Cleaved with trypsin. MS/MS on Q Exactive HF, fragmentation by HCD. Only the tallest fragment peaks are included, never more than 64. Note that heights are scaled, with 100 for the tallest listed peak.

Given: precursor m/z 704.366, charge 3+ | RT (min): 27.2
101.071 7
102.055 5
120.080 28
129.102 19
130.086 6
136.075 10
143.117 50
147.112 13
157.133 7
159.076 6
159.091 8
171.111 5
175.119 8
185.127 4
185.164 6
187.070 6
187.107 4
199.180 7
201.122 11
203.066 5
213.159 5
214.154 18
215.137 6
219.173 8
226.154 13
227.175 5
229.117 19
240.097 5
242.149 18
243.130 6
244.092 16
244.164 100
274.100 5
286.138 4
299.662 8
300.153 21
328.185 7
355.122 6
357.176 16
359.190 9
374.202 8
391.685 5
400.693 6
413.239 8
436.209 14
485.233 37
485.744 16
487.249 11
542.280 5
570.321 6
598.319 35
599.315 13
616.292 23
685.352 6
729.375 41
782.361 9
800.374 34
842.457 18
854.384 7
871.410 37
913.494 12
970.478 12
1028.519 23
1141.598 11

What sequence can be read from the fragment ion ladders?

The precursor's neutral mass is 2110.076 Da, given m/z 704.366 and charge 3+.

y ions read from the C-terminal end; the starting point is water plus a proton (19.018):
y1 147.112: +128.094 = K
y2 244.164: +97.052 = P
y3 359.190: +115.026 = D
y4 487.249: +128.059 = Q
y5 616.292: +129.043 = E
y6 729.375: +113.083 = L/I
y7 842.457: +113.082 = L/I
y8 913.494: +71.037 = A
y9 1028.519: +115.025 = D
y10 1141.598: +113.079 = L/I
From the last y ion to the intact peptide (MH+): 969.49 = a gap (residues unknown)

The b ladder begins at 1.007 (a proton) and is read from the N-terminus:
b1 171.111: +170.104 = L/I with the terminal +57.02
b2 242.149: +71.038 = A
b3 357.176: +115.027 = D
b4 485.233: +128.057 = Q
b5 598.319: +113.086 = L/I
b6 685.352: +87.033 = S
b7 800.374: +115.022 = D
b8 871.410: +71.036 = A
b9 970.478: +99.068 = V

Matched peptide: (+57.02)-IADQISDAVLDAILEQDPK. Calculated mass: 2110.079 Da. The ladders do not distinguish L from I.

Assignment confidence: 85%
Fragment ions: [(101.071, "immonium Q"), (102.055, "immonium E"), (129.102, "y1-H2O"), (130.086, "y1-NH3"), (143.117, "a1"), (147.112, "y1"), (157.133, "int(AI-CO)"), (159.076, "int(AD-CO)"), (171.111, "b1"), (185.127, "int(AI)"), (185.164, "int(VL-CO)"), (187.070, "int(AD)"), (199.180, "int(IL-CO)"), (201.122, "int(IS)"), (203.066, "int(SD)"), (213.159, "int(VL)"), (214.154, "a2"), (215.137, "int(LE-CO)"), (226.154, "y2-H2O"), (227.175, "int(IL)"), (229.117, "int(LD)"), (242.149, "b2"), (243.130, "int(LE)"), (244.092, "int(DQ)"), (244.164, "y2"), (274.100, "int(SDA)"), (286.138, "int(DAV)"), (300.153, "int(LDA)"), (328.185, "int(VLD)"), (357.176, "b3"), (359.190, "y3"), (413.239, "int(LDAI)"), (485.233, "b4"), (487.249, "y4"), (570.321, "a5"), (598.319, "b5"), (616.292, "y5"), (685.352, "b6"), (729.375, "y6"), (782.361, "b7-H2O"), (800.374, "b7"), (842.457, "y7"), (854.384, "b8-NH3"), (871.410, "b8"), (913.494, "y8"), (970.478, "b9"), (1028.519, "y9"), (1141.598, "y10")]